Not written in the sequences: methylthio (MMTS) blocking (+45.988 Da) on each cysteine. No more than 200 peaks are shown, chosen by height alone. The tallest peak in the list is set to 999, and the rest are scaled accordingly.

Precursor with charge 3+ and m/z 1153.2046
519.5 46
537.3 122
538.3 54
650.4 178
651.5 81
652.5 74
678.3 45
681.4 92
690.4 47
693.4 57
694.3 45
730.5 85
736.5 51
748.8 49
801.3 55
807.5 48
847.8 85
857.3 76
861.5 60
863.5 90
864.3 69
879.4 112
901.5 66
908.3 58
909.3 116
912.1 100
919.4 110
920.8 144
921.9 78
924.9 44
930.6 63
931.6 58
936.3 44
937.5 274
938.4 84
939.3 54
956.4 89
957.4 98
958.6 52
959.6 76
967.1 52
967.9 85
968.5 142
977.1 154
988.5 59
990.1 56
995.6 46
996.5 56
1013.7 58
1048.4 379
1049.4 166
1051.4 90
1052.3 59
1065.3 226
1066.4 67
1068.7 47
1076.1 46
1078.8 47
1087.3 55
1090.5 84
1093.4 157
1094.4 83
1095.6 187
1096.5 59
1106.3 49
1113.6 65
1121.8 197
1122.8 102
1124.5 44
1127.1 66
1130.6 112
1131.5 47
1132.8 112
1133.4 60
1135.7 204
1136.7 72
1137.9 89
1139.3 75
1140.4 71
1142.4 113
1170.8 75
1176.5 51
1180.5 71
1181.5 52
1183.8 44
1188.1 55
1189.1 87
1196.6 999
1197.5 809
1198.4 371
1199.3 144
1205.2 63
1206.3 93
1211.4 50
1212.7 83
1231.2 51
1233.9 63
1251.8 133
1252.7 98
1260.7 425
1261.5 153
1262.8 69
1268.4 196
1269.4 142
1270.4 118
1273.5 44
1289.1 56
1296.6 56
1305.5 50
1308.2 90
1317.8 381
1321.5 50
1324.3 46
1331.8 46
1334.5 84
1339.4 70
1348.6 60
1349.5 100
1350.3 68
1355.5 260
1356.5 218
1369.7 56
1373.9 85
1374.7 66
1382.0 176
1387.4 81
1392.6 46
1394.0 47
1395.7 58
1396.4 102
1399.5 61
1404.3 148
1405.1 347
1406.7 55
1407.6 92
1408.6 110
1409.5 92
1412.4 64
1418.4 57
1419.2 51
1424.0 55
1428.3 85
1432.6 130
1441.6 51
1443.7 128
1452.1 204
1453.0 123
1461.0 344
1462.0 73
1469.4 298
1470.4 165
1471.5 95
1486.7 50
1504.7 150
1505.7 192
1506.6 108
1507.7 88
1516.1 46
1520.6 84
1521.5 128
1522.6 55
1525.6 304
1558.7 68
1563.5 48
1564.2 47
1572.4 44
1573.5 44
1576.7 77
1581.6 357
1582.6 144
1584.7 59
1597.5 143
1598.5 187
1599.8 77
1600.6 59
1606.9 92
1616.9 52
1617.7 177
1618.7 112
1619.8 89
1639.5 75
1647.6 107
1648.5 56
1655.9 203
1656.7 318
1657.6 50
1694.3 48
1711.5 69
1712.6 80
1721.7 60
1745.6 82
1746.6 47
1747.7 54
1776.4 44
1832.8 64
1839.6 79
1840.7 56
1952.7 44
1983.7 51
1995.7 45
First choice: MLSDFTELKPGDAVIQNGANSACGQNVIQLCK selected as M+1, 30% or MLSDFTELKPGDAVIQN[Deamidated]GANSACGQNVIQLCK, 25% or MLSDFTELKPGDAVIQNGANSACGQ[Deamidated]NVIQLCK, 20% or MLSDFTELKPGDAVIQNGANSACGQN[Deamidated]VIQLCK, 5% or anything else, 20%
Annotated peaks (top candidate):
- 537.3: y4
- 538.3: y4 M+1
- 650.4: y5
- 651.5: y5 M+1
- 863.5: y7
- 919.4: b8-H2O
- 937.5: b8
- 938.4: b8 M+1
- 977.1: y18^2+
- 1048.4: y9
- 1049.4: y9 M+1
- 1051.4: b20^2+
- 1065.3: b9
- 1066.4: b9 M+1
- 1130.6: b22^2+
- 1196.6: y23^2+
- 1260.7: y24^2+
- 1268.4: y11
- 1269.4: y11 M+1
- 1334.5: b12
- 1355.5: y12
- 1356.5: y12 M+1
- 1382.0: y26^2+
- 1404.3: b27^2+
- 1432.6: y27^2+
- 1461.0: b28^2+
- 1469.4: y13
- 1470.4: y13 M+1
- 1486.7: b14-H2O
- 1504.7: b14
- 1505.7: y28^2+
- 1581.6: b30^2+
- 1597.5: y15
- 1606.9: y30^2+
- 1617.7: b15
- 1618.7: b15 M+1
- 1655.9: b31^2+
- 1711.5: y16
- 1712.6: y16 M+1
- 1839.6: y17
- 1840.7: y17 M+1
- 1952.7: y18

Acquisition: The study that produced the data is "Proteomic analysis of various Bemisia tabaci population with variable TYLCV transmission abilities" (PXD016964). Organism of origin: Bemisia tabaci. Whole-body proteomes of nine laboratory-reared whitefly populations from two cryptic species (MEAM1 and MED) differing in their ability to transmit Tomato yellow leaf curl virus were compared. The aim was to find insect and bacterial symbiont proteins associated with efficient virus transmission, with three biological and three technical replicates per population. Recorded for this sample: material: whole adult insects; medium: cotton seedlings. The peptides result from digestion with trypsin. Instrument: LTQ Orbitrap Velos. Fragments were measured at unit resolution, so match them within 0.5 m/z.